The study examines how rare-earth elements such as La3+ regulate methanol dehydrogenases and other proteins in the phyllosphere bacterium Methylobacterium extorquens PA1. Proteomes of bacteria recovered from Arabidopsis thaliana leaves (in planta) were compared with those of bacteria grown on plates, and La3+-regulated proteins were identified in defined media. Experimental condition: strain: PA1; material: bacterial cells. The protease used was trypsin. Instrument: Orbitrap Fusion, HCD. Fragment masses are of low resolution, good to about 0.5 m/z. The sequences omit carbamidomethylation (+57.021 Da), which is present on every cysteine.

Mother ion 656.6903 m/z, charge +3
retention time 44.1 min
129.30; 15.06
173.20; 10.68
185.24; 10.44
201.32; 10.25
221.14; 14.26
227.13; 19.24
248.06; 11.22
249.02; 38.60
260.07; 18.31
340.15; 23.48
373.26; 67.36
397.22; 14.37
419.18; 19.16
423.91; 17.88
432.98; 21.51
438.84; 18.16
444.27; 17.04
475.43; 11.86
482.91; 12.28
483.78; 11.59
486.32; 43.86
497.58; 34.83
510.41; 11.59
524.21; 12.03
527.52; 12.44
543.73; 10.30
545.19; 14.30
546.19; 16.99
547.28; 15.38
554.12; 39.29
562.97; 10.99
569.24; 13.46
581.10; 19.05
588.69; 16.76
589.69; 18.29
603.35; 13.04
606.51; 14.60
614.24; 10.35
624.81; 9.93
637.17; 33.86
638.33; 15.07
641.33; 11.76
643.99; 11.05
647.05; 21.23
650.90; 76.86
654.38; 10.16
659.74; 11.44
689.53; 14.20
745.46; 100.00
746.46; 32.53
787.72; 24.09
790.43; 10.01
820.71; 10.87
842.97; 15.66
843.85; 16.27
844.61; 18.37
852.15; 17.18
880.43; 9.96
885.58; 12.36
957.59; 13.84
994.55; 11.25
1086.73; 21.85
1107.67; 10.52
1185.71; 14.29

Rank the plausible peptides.
QHQFNKVELVSITAPEK [0.99]

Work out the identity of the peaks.
y3 373.26, y4 444.27, y7 745.46, y8 844.61, y9 957.59, y10 1086.73, y10^2+ 543.73, y11 1185.71, y15^2+ 852.15, b9^2+ 562.97, b8-H2O^2+ 497.58, b9-H2O^2+ 554.12, b10-H2O^2+ 603.35, b11-H2O^2+ 647.05, prec-H2O^3+ 650.90, y7 iso1 746.46